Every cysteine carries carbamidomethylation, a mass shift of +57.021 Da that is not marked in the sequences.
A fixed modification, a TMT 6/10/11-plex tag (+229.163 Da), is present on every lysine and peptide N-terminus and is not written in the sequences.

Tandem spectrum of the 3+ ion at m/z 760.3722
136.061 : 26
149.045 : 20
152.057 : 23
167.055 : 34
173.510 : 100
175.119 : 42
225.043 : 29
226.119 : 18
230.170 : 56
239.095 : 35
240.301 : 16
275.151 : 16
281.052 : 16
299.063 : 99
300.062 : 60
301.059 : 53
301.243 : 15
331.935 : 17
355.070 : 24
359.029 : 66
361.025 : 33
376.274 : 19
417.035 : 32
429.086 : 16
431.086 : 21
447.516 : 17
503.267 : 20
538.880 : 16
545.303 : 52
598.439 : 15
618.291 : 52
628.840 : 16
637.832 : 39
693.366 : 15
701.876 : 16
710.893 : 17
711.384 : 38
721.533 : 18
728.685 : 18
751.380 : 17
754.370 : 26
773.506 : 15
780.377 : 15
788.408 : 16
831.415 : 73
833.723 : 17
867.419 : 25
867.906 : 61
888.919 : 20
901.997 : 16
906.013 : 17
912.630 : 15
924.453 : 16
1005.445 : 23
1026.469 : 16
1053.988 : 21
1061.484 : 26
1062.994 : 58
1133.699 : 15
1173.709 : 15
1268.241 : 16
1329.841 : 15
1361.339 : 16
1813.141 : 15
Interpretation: GTDDSPKDSQ(deam)EDLQER
Certainty: 70%
Measured neutral mass: 2278.095 Da
Ions assigned: 175.119 -> y1; 230.170 -> cleaved tag; 503.267 -> b3; 545.303 -> y4; 618.291 -> b4; 628.840 -> b8-H2O++; 637.832 -> b8++; 754.370 -> prec-H2O+++; 831.415 -> y12++; 867.906 -> b12++; 888.919 -> y13++; 924.453 -> b13++; 1005.445 -> y8

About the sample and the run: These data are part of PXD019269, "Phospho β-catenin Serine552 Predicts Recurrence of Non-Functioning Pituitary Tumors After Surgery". Origin (species): Homo sapiens. Conditions of this sample: material: pituitary tumour tissue; clinical group: non-functioning pituitary tumour; extract: TiO2 phosphopeptide enrichment; tmt channels: non-invasive/non-recurrent (126), invasive (127, 129), recurrent (130); fraction: bRPLC fraction 6. The protein sample was treated with trypsin for digestion. Fragmentation: HCD; instrument: LTQ Orbitrap.